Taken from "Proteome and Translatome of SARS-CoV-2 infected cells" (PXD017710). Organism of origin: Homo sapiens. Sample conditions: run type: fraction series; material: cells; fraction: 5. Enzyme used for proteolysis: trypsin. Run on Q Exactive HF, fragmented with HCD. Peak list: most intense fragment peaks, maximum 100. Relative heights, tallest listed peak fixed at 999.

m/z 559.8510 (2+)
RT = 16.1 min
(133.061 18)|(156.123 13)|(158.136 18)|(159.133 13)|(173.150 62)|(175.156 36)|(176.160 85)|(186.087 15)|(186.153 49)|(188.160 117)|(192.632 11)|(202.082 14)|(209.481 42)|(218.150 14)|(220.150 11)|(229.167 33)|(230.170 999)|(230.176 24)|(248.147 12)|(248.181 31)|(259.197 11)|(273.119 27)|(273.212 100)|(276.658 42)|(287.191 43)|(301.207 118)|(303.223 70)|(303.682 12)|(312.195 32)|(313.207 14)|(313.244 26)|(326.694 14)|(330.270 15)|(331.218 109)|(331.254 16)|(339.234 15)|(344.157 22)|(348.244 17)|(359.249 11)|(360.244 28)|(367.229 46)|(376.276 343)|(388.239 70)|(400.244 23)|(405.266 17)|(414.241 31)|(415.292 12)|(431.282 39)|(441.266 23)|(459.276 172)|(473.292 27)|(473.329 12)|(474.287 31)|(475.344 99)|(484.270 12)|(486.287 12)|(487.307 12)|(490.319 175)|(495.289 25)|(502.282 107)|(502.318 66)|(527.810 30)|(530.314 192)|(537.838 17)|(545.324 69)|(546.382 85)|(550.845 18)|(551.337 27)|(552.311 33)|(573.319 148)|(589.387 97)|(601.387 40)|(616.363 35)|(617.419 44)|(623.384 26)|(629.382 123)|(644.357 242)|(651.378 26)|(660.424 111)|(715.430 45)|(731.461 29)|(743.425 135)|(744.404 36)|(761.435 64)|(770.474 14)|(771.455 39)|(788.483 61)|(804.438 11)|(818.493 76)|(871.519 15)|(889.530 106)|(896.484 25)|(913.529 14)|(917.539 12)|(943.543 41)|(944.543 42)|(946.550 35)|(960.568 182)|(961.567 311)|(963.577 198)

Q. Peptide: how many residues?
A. The peptide has 7 residues.

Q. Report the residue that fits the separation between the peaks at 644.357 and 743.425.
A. The residue matching the gap of 99.068 is valine (V), residue mass 99.068.

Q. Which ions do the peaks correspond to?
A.
* 230.170 = tag ion
* 376.276 = y1
* 644.357 = b5
* 573.319 = b4
* 743.425 = b6
* 301.207 = b1
* 502.282 = b3
* 273.212 = a1
* 475.344 = y2
* 546.382 = y3
* 818.493 = y6
* 388.239 = b2
* 545.324 = a4
* 715.430 = a6
* 617.419 = y4
* 616.363 = a5
* 474.287 = a3
* 731.461 = y5
* 360.244 = a2
* 551.337 = parent-NH3^2
* 273.119 = internal SNA
* 344.157 = internal SNAA
* 550.845 = parent-H2O^2
* 484.270 = b3-H2O
* 359.249 = y1-NH3

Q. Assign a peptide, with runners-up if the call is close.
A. {"(+229.16)-ASNAAVK(+229.16)": "99%"}

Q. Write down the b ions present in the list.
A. b1, b2, b3, b4, b5 and b6.

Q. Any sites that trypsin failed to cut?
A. No missed cleavages.

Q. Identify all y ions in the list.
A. y1, y2, y3, y4, y5 and y6.

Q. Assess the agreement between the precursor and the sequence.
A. The m/z should be 559.8503 in theory, so the error is +1.2 ppm.